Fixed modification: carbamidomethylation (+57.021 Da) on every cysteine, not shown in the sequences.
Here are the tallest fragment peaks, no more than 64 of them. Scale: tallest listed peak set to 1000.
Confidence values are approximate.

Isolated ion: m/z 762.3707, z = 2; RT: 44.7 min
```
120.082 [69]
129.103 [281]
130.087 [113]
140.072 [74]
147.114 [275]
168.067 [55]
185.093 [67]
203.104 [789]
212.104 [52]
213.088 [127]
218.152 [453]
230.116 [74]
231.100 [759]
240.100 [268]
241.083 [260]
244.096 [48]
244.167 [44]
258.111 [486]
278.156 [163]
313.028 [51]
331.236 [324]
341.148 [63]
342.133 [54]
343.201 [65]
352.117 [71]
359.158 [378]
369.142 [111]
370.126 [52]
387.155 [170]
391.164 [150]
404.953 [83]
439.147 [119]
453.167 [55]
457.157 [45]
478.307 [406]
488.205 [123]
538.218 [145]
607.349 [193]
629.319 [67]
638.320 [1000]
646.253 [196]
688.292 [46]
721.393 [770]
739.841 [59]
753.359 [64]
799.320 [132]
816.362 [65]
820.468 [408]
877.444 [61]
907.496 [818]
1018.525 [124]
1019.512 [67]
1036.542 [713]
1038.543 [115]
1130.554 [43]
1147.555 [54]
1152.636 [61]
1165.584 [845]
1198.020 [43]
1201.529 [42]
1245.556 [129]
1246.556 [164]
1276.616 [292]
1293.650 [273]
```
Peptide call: TEQEESVNEFLAK (confidence 0.99)
Mods: none; Chemical formula: C65H102N16O26; Mass error: +7.7 ppm; Matched intensity: 81%; Source protein: cAMP-dependent protein kinase catalytic subunit gamma (PRKACG, P22612); Location: 10-22; Precursor neutral mass: 1522.727 Da; Order not fixed by the main ion series: T1-E2
Annotated peaks: 120.082 (immonium F) | 129.103 (y1-H2O) | 130.087 (y1-NH3) | 147.114 (y1) | 203.104 (a2) | 213.088 (b2-H2O) | 218.152 (y2) | 230.116 (EQ-CO internal) | 231.100 (b2) | 240.100 (EQ-H2O internal) | 244.096 (NE internal) | 258.111 (EQ internal) | 331.236 (y3) | 341.148 (b3-H2O) | 342.133 (b3-NH3) | 359.158 (b3) | 369.142 (EQE-H2O internal) | 387.155 (EQE internal) | 391.164 (NEF internal) | 478.307 (y4) | 488.205 (b4) | 607.349 (y5) | 638.320 (y11-H2O++) | 721.393 (y6) | 753.359 (prec-H2O++) | 820.468 (y7) | 907.496 (y8) | 1018.525 (y9-H2O) | 1019.512 (y9-NH3) | 1036.542 (y9) | 1165.584 (y10) | 1276.616 (y11-NH3) | 1293.650 (y11)

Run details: The analysed material came from Homo sapiens. The method of fragmentation was HCD.